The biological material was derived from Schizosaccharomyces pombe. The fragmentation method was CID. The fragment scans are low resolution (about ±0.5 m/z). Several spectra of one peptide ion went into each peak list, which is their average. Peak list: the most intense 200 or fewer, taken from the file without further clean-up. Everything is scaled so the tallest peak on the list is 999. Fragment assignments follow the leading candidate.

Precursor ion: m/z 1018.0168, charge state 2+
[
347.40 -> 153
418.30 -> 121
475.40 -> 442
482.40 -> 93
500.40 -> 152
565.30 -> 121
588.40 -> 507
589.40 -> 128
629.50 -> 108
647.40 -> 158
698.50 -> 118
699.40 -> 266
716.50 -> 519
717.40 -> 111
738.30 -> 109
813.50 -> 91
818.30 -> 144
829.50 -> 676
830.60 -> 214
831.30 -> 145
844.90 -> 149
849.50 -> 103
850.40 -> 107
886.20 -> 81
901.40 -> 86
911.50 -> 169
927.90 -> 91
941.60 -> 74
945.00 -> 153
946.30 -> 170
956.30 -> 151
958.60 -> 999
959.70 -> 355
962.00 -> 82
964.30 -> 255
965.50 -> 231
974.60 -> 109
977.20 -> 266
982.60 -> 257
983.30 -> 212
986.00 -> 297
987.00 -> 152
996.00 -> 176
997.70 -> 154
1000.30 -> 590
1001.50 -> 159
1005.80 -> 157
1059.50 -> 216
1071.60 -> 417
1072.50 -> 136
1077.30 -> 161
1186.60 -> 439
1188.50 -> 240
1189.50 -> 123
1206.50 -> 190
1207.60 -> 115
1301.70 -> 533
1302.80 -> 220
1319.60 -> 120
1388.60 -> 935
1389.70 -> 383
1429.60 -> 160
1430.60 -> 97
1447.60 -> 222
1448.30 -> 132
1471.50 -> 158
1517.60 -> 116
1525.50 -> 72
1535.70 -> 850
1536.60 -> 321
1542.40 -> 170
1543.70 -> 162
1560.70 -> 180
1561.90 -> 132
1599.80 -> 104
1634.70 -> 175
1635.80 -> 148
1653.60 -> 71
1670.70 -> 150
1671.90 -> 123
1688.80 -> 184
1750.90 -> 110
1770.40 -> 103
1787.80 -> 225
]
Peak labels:
y4	418.30
y5	475.40
y6	588.40
y6 isotope	589.40
b6	647.40
y7-NH3	699.40
y7	716.50
y7 isotope	717.40
y8	829.50
y8 isotope	830.60
b8-H2O	831.30
y9-NH3	941.60
b9-H2O	946.30
y9	958.60
y9 isotope	959.70
b9	964.30
b10-H2O	1059.50
y10	1071.60
y10 isotope	1072.50
b10	1077.30
y11	1186.60
b11-H2O	1188.50
b11-H2O isotope	1189.50
b11	1206.50
b11 isotope	1207.60
y12	1301.70
y12 isotope	1302.80
b12	1319.60
y13	1388.60
y13 isotope	1389.70
b13-H2O	1429.60
b13	1447.60
y14	1535.70
y14 isotope	1536.60
b14-NH3	1543.70
b14	1560.70
b15-H2O	1599.80
y15	1634.70
y15 isotope	1635.80
b16-H2O	1670.70
b16	1688.80
b17	1787.80
Top candidate: LTADVM(+15.99)SDDIELQLGAVTK
Conf.: secure
PTMs: oxidation on M6
Monoisotopic mass: 2034.0191 Da
Matched intensity: 66%
Residues the ladder does not order: L1-D4, T18-K19